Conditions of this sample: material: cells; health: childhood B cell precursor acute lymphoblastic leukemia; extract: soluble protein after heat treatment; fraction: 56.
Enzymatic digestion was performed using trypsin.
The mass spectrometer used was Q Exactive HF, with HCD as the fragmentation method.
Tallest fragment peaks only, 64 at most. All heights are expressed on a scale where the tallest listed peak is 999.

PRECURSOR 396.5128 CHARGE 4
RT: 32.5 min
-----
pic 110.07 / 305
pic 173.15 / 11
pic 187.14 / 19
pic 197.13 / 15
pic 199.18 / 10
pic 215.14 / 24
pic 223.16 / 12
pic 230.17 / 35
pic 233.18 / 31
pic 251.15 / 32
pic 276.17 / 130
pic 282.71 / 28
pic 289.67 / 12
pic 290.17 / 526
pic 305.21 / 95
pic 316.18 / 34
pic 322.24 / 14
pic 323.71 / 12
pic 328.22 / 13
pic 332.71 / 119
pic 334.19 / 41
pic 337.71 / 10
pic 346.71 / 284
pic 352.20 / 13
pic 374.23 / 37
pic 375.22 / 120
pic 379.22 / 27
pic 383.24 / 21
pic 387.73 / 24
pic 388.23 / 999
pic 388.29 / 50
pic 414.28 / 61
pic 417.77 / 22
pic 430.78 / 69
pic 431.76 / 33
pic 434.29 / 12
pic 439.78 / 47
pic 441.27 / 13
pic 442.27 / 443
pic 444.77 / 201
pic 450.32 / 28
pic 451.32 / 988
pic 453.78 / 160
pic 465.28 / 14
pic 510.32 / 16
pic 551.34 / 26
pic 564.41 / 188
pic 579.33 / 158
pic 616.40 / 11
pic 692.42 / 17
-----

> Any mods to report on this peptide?
Yes. Present: a TMTpro tag on the N-terminus and a TMTpro tag on K8.

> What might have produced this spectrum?
(+304.21)-HHLTLLLK(+304.21)
Probability correct: 99%

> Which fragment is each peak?
110.07 is Imm-H | 187.14 is int. LT-28 | 197.13 is int. LT-18 | 215.14 is int. LT | 223.16 is int. HL-28 | 251.15 is int. HL | 282.71 is y2^2 | 290.17 is b2^2 | 305.21 is tag ion | 328.22 is int. LTL | 334.19 is int. HLT-18 | 337.71 is b3-18^2 | 346.71 is b3^2 | 352.20 is int. HLT | 388.23 is b4-18^2 | 414.28 is a1 | 434.29 is y1-17 | 442.27 is b1 | 444.77 is b5-18^2 | 451.32 is y1 | 453.78 is b5^2 | 465.28 is int. HLTL | 510.32 is b6^2 | 551.34 is a2 | 564.41 is y2 | 579.33 is b2 | 692.42 is b3

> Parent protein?
Nuclear receptor-binding protein (NRBP1, Q9UHY1), residues 460 to 467.

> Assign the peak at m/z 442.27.
The signal at m/z 442.27 is annotated b1: the first residue (H), charge 1+.

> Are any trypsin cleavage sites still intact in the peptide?
Missed cleavages: none.

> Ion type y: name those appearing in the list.
y1 and y2.